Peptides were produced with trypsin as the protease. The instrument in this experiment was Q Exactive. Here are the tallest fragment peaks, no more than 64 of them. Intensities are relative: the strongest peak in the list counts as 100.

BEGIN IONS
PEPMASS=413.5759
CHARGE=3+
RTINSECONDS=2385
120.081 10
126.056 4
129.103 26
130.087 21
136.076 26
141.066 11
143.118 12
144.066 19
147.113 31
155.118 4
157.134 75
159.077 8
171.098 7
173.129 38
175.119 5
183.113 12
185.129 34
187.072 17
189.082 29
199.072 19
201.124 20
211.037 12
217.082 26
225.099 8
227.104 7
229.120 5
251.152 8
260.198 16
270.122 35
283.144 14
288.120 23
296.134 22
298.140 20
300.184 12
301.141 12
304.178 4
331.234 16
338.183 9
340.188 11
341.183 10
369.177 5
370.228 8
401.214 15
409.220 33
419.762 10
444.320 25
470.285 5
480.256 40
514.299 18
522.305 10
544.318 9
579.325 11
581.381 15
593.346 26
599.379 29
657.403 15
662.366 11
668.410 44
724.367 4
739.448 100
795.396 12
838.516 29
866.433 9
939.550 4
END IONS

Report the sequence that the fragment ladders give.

The precursor has m/z 413.5759 and charge 3+, which gives a neutral mass of 1237.706 Da.

From a start of water plus a proton (19.018), the y ions read from the C-terminal end:
y1 147.113: +128.095 = K
y2 260.198: +113.085 = L/I
y3 331.234: +71.036 = A
y4 444.320: +113.086 = L/I
y5 581.381: +137.061 = H
y6 668.410: +87.029 = S
y7 739.448: +71.038 = A
y8 838.516: +99.068 = V
Intact peptide (MH+) less the final y ion: 400.20 = a gap, left open

b fragments, read from the N-terminus, starting with one proton (1.007):
b2 185.129: +184.122 = tentatively A + L/I, order unknown
b 795.396: +610.267 = a gap, left open

Between the cleavages of b 185.129 and y 838.516, by the precursor mass: 216.08 = tentatively D + T, or E + S, order unknown

Together the steps give [184.122][216.08]VASHLALK, with each open stretch written as its mass. Each L may be isoleucine.

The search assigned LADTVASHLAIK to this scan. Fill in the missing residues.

184.122: LA, 184.121 by calculation
216.08: DT, 216.075 by calculation
Whole peptide: calculated 1237.703 Da, measured 1237.706.

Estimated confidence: very strong
Marked peaks: 129.103 y1-18; 130.087 y1-17; 147.113 y1; 157.134 a2; 185.129 b2; 260.198 y2; 288.120 int(ADT); 296.134 int(ASH); 331.234 y3; 338.183 int(SHL); 370.228 y7(2+); 409.220 int(ASHL); 419.762 y8(2+); 444.320 y4; 470.285 y9(2+); 581.381 y5; 668.410 y6; 739.448 y7; 795.396 b8; 838.516 y8